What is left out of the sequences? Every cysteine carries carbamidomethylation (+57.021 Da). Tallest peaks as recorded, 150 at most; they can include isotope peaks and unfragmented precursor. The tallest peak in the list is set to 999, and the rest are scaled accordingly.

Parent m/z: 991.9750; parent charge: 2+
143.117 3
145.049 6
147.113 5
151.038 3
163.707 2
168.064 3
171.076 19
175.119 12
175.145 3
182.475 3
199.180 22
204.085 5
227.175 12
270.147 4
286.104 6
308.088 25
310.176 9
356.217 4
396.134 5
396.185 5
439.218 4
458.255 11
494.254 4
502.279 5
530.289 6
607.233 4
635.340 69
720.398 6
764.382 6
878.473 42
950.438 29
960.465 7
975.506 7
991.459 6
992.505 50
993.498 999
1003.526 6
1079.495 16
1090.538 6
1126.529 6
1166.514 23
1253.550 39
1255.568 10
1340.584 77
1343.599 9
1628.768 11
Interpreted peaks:
* 147.113 = y1
* 310.176 = y2
* 439.218 = y3
* 635.340 = y5
* 764.382 = y6
* 950.438 = y8
* 1079.495 = y9
* 1166.514 = y10
* 1253.550 = y11
* 1340.584 = y12
* 227.175 = b2
* 356.217 = b3
* 199.180 = a2
Likeliest peptide: LLESSLSSSEGEEPVEYK
Confidence: high, 99%
PTMs: none | Formula: C85H135N19O35 | Precursor error: -0.7 ppm | Cleavages seen: 12 of 17 | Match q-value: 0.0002 | Protein's organism: Homo sapiens | Neutral mass: 1981.935 Da | Residues the ladder does not order: S4-L6, G11-E12, P14-V15

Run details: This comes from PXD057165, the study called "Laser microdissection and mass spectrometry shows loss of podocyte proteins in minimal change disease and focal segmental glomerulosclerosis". The material is from Homo sapiens. Sample conditions: material: kidney glomeruli (laser-microdissected, FFPE biopsy); clinical group: primary focal segmental glomerulosclerosis. The digesting enzyme was trypsin. Mass spectrometer used: Q Exactive.